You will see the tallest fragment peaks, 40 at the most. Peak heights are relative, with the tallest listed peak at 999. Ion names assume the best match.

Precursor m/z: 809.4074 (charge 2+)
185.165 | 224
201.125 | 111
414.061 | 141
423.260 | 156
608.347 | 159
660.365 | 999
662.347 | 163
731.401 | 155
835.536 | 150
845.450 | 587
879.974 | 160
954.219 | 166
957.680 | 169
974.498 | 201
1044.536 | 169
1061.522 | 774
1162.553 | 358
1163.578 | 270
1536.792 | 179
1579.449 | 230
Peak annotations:
ion	m/z
y6	660.365
y7	731.401
y8	845.450
y9	974.498
y10	1061.522
y11	1162.553
a2	185.165
Top candidate: LVDQTSENAPTTVSR
Estimated probability: 90%
Mods: none; Molecular formula: C66H112N20O27; Monoisotopic mass: 1616.8006 Da; Precursor error: -0.2 ppm; Share of listed intensity explained: 60%; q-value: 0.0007; Organism: Homo sapiens; Neutral mass: 1616.800 Da; Residues whose order the peaks leave open: L1-Q4, P10-R15

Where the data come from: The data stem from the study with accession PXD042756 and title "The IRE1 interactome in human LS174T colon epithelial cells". Material from Homo sapiens was analysed. Experimental condition: strain: LS174T; material: colon epithelial cell line. The protein sample was treated with trypsin for digestion. Spectrometer: Q Exactive. Where isotope peaks gave a fragment's charge, it was converted to its singly charged m/z.